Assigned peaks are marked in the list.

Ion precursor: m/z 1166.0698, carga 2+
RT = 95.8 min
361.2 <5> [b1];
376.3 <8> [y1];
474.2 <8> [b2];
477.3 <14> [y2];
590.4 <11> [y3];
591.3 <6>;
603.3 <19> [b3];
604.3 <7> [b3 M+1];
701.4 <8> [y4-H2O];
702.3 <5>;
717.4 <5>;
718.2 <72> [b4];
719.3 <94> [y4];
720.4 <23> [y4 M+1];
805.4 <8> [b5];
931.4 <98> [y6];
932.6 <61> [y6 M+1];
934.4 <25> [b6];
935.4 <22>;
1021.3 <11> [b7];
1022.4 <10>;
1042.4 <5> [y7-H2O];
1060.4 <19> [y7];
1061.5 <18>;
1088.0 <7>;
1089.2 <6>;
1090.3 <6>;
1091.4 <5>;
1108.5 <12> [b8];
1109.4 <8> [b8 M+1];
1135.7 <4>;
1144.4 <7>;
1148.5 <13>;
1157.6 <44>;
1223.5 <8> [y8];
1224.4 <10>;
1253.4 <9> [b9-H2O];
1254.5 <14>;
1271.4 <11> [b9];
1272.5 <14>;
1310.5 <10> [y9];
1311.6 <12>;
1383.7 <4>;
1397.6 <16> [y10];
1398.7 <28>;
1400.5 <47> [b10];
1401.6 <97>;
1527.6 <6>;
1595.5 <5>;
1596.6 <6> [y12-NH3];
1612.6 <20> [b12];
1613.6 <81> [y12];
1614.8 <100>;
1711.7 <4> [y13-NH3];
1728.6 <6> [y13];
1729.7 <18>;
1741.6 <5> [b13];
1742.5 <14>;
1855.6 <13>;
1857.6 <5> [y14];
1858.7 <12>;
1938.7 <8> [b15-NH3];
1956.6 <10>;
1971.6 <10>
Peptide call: (tmt)-MLEDSESSYEPDELTK(tmt) (0.99)
Modifications: a TMT 6/10/11-plex tag on the N-terminus and a TMT 6/10/11-plex tag on K16
Molecular formula: C94[13C]8H161N19[15N]2O38S
Error: +0.4 ppm
Bonds covered: 14 of 15
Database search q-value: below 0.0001
Observed mass: 2330.125 Da
Stretches of unproven order: P11-D12

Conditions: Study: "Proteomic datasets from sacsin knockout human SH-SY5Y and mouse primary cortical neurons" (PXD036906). Organism of origin: Mus musculus. Proteolytic enzyme: trypsin. Which fragmentation method? CID. Low-resolution MS/MS; allow 0.5 m/z on fragment masses.